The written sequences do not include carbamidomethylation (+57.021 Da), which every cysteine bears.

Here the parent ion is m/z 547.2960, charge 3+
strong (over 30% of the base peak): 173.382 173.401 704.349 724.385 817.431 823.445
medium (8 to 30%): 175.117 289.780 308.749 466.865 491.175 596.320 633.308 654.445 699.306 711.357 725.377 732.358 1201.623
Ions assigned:
y(1) 175.12
y(4) 633.31
y(5) 704.35
y(6) 817.43
b(5) 596.32
b(6) 724.39
b(7) 823.45
Rank 1: HM[Oxidation]LVVQVIAQQW[Oxidation]R
Probability correct: 70%
Neutral mass: 1638.866 Da

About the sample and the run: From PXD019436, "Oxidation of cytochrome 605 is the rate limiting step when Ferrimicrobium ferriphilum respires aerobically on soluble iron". The sample was taken from Ferrimicrobium acidiphilum DSM 19497. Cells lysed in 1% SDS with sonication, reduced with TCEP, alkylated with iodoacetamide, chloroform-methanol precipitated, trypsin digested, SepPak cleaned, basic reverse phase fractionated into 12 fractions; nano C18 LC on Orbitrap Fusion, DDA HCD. Conditions of this sample: run type: fraction series; strain: DSM 19497; material: cells; fraction: basic reverse phase fraction 04. enzyme=trypsin. Measured on Orbitrap Fusion (HCD).